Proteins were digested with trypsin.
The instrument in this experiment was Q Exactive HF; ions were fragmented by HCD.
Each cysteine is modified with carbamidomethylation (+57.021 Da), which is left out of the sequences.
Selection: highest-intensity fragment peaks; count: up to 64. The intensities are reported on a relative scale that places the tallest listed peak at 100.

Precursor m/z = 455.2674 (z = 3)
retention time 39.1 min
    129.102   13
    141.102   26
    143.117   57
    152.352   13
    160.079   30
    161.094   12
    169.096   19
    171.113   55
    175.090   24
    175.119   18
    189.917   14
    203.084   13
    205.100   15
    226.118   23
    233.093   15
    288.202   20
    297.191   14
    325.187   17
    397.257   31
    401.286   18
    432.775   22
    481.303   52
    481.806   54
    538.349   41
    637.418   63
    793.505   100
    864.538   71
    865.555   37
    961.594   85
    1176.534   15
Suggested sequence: VAMTPAGVVHLIR
Estimated confidence: 99%
Chemical formula: C61H106N18O15S
Calculated monoisotopic mass: 1362.7806 Da
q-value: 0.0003
Order not shown by the fragments: V1-A2, M3-T4, G7-V8
Peak assignments: 175.119 [y1] | 288.202 [y2] | 401.286 [y3] | 538.349 [y4] | 637.418 [y5] | 793.505 [y7] | 397.257 [y7 2+] | 864.538 [y8] | 432.775 [y8 2+] | 961.594 [y9] | 481.303 [y9 2+] | 171.113 [b2] | 143.117 [a2] | 141.102 [internal PA-CO] | 169.096 [internal PA] | 175.090 [internal AM-CO] | 203.084 [internal AM] | 205.100 [internal MT-CO] | 226.118 [internal PAG] | 233.093 [internal MT] | 325.187 [internal PAGV] | 481.806 [y9 2+ isotope]